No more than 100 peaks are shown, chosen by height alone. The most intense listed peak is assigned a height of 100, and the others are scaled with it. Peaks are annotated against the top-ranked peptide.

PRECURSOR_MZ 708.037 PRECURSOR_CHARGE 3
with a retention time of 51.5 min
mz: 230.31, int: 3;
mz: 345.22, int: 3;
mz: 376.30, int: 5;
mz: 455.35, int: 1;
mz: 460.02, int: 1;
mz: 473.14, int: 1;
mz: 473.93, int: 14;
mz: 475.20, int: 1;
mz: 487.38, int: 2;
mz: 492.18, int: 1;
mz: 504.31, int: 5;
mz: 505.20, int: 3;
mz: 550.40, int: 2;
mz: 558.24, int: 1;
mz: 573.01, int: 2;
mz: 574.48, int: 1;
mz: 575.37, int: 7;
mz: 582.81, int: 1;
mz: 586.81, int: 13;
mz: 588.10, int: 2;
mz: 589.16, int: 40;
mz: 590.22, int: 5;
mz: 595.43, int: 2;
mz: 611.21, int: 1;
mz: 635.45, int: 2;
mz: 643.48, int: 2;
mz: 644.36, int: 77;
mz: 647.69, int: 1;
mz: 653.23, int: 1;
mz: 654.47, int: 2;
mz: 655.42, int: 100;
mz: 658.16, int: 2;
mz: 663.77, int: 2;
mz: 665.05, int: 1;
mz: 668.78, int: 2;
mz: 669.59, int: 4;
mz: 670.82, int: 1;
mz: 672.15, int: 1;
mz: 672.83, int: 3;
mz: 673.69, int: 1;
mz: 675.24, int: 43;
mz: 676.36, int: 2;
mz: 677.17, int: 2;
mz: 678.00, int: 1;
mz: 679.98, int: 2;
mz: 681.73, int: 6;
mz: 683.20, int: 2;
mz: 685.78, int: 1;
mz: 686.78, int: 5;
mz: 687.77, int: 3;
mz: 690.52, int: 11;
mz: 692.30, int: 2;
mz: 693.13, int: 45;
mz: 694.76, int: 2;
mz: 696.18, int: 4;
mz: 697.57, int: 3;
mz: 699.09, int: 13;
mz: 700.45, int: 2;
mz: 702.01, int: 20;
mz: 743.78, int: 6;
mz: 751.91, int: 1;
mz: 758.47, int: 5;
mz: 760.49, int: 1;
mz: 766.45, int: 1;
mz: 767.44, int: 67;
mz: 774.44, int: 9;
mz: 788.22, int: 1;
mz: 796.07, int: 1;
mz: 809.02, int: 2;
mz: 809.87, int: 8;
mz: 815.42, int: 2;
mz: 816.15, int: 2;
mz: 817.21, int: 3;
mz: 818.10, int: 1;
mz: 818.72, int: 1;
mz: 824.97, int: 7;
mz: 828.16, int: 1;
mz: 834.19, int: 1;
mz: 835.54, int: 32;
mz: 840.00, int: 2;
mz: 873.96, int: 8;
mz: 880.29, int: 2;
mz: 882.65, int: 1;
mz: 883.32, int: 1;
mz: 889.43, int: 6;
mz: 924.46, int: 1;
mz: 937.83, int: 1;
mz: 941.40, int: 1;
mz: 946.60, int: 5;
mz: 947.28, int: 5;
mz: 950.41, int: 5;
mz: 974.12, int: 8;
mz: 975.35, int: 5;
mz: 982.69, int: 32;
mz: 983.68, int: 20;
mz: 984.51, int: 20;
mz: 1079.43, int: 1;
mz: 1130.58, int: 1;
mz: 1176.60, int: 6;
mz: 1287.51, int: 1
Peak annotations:
ion	m/z
b1	345.22
y1	376.30
b4^2	473.93
y2-17	487.38
y2	504.31
y3	575.37
b6^2	586.81
b3 or y8^2	589.16
b7^2	644.36
p-18^3	702.01
y9-18^2	758.47
y9^2	767.44
b9^2	774.44
b10^2	809.87
y10^2	824.97
y5	835.54
b11^2	873.96
y11^2	889.43
b4	946.60
y6	950.41
y8	1176.60
Peptide candidates:
1. (+229.16)-DEDK(+229.16)PEDEMAQK(+229.16) (near certain)
Bonds covered: 9 of 11; From protein: Calmodulin-regulated spectrin-associated protein 3 (Camsap3, Q80VC9); Protein positions: 889-900; Organism: Mus musculus; Measured neutral mass: 2121.089 Da; Stretches of unproven order: P5-E6, E8-M9

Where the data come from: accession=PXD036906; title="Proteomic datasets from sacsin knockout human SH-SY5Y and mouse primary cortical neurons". Biological source: Mus musculus. The enzyme used for digestion was trypsin. For these spectra the fragmentation method was CID. The fragment scans are low resolution (about ±0.5 m/z).